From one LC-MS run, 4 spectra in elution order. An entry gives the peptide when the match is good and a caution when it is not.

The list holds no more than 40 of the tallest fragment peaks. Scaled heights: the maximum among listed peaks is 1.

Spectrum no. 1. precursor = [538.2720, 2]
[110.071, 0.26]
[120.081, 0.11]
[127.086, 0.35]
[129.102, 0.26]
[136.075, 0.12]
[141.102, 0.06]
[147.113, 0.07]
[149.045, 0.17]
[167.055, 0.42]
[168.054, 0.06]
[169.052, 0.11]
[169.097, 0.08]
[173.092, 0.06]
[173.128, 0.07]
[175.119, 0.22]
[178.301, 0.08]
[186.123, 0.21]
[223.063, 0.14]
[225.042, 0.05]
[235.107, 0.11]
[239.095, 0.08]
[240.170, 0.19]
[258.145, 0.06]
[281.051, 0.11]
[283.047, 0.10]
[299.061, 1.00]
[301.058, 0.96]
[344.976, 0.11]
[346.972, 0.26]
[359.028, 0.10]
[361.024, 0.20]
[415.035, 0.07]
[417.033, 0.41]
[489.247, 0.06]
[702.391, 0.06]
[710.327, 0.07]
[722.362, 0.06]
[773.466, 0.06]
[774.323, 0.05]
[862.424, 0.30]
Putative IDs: unassigned

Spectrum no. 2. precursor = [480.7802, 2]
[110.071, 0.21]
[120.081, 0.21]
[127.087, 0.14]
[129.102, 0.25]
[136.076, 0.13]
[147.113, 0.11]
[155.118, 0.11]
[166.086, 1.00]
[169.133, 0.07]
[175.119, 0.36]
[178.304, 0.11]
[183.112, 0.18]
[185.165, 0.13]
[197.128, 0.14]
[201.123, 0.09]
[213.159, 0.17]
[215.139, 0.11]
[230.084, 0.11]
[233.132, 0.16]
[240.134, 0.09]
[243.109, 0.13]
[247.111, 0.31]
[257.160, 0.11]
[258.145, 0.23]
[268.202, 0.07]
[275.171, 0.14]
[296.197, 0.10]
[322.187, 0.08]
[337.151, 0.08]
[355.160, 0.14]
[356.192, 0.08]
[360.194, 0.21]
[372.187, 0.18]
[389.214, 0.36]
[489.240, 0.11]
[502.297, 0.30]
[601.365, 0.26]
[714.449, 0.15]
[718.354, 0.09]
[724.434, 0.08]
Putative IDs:
1) VM(ox)IVINQK 0.98
Intensity explained: 42%
From protein: Large ribosomal subunit protein uL29 (O3P69_015337, A0AAW0T3U7)
Order not fixed by the main ion series: V1-M2
What each peak is: 129.102 is y1-H2O | 147.113 is y1 | 183.112 is b2-CH4SO | 247.111 is b2 | 257.160 is y2-H2O | 258.145 is y2-NH3 | 275.171 is y2 | 296.197 is b3-CH4SO | 356.192 is internal INQ | 360.194 is b3 | 372.187 is y3-NH3 | 389.214 is y3 | 502.297 is y4 | 601.365 is y5 | 714.449 is y6

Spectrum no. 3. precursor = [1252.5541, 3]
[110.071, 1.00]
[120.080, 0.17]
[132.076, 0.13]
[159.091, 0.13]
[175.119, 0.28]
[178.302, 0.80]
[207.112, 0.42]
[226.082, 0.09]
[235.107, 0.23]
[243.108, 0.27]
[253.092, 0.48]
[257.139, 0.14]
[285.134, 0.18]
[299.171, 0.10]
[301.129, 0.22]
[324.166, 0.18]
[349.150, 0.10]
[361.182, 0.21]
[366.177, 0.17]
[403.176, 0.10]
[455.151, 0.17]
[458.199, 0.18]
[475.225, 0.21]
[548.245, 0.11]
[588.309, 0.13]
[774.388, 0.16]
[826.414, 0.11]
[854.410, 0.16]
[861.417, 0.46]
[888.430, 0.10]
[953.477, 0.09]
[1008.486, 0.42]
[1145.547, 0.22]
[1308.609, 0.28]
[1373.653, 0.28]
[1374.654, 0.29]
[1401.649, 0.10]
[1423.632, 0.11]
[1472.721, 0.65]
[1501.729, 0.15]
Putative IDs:
1) SFNQAPSRPSSGGGAVHDSDSQYDYHFSWLNGER 0.90
Intensity explained: 72%
From protein: DnaJ homolog subfamily C member 10 (O3P69_013691, A0AAW0SR35)
Order not fixed by the main ion series: S1-F2, Q4-A5, P6-R8, P9-A15, V16-Y23, G32-E33
What each peak is: 110.071 is imm(H) | 120.080 is imm(F) | 159.091 is imm(W) | 175.119 is y1 | 207.112 is a2 | 235.107 is b2 | 243.108 is internal NQ | 253.092 is internal HD | 257.139 is internal HF-CO | 285.134 is internal HF | 301.129 is internal YH | 349.150 is b3 | 361.182 is y3 | 455.151 is internal HDSD | 458.199 is y4-NH3 | 475.225 is y4 | 548.245 is b5 | 588.309 is y5 | 774.388 is y6 | 861.417 is y7 | 888.430 is b8 | 1008.486 is y8 | 1145.547 is y9 | 1308.609 is y10 | 1373.653 is a15 | 1374.654 is a15 13C | 1401.649 is b15 | 1423.632 is y11

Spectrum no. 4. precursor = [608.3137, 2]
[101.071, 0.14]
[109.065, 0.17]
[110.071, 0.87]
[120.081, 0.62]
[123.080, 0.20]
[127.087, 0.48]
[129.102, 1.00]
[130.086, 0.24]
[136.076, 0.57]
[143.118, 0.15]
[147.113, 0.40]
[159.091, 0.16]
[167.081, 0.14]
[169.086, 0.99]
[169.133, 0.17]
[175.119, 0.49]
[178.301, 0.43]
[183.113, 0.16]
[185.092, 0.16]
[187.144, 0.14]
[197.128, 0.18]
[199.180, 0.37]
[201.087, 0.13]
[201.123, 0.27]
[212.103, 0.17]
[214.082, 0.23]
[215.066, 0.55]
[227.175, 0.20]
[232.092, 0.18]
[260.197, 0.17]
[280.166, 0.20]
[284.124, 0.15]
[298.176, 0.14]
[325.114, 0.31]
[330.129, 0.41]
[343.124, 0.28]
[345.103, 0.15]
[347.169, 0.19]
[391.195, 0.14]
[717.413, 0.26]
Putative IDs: no peptide assigned

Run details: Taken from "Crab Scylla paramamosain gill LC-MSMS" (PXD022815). The specimen is from Scylla paramamosain. The sample was digested using trypsin. Setup: Orbitrap Fusion Lumos, HCD.